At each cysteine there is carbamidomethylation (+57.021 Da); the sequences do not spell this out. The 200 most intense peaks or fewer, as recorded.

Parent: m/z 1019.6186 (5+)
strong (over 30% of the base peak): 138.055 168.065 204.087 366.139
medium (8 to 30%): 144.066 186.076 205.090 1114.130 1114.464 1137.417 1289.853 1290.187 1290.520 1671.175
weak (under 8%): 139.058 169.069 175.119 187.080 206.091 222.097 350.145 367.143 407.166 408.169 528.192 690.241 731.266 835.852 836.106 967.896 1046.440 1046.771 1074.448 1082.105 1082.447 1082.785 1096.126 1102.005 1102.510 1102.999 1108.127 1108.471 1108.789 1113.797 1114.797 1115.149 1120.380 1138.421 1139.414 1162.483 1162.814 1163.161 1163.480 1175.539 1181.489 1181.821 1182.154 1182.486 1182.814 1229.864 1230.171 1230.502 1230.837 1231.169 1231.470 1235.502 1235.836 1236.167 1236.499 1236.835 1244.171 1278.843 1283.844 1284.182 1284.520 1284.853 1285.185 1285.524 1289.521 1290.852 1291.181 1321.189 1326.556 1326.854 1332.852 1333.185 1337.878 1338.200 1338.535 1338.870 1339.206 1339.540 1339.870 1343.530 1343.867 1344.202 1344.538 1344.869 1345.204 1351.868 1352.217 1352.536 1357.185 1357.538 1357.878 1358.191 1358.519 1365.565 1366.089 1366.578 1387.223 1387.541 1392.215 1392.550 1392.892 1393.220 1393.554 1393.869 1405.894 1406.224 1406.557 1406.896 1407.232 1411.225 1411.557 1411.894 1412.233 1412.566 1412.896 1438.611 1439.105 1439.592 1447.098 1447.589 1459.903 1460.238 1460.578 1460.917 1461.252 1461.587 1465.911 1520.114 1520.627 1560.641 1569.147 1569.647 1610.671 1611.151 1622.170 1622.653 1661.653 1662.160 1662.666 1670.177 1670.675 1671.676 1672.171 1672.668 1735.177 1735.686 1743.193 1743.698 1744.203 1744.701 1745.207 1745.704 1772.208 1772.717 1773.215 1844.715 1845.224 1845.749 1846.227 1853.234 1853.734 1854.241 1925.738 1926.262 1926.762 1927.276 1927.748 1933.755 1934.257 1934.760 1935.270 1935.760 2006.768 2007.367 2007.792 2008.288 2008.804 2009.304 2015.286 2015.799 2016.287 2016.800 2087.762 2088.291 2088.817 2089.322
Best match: none found

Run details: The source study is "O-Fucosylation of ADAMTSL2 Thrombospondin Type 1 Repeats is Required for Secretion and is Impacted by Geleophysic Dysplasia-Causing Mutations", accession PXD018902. Sample: Mus musculus. The sample: strain: HEK293T (expression host); material: purified recombinant ADAMTSL2-Myc-6xHis protein. enzyme=trypsin. Acquired on Q Exactive with HCD.